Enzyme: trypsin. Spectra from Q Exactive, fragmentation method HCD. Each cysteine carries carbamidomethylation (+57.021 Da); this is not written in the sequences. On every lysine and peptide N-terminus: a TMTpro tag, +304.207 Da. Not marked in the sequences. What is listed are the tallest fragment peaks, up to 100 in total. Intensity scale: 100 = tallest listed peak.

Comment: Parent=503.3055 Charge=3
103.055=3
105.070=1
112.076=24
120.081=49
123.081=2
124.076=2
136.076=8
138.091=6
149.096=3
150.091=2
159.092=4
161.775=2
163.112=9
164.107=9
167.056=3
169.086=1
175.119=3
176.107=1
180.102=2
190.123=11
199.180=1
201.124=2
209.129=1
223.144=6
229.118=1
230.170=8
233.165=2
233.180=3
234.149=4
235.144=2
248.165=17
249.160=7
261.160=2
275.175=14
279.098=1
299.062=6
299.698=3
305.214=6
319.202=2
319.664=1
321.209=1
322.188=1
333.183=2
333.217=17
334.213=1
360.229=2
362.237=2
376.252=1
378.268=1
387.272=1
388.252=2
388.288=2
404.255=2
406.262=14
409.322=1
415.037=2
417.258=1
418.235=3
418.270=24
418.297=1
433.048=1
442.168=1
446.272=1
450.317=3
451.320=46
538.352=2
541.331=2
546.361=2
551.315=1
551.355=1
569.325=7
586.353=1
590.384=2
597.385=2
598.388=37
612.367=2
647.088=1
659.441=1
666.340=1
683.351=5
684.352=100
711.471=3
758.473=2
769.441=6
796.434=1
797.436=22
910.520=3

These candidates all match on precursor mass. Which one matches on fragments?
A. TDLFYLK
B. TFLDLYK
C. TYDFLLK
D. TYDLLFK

D, TYDLLFK.

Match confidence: secure, 99%
Marked peaks:
ion	m/z
F immonium	120.081
Y immonium	136.076
int(DL-CO)	201.124
int(DL)	229.118
int(LF-CO)	233.165
int(LF)	261.160
int(YD)	279.098
y2++	299.698
whole tag	305.214
a1	378.268
b1	406.262
y1	451.320
a2	541.331
b2-H2O	551.315
b2	569.325
y2	598.388
b3-H2O	666.340
b3	684.352
y3	711.471
a4	769.441
b4	797.436
b5	910.520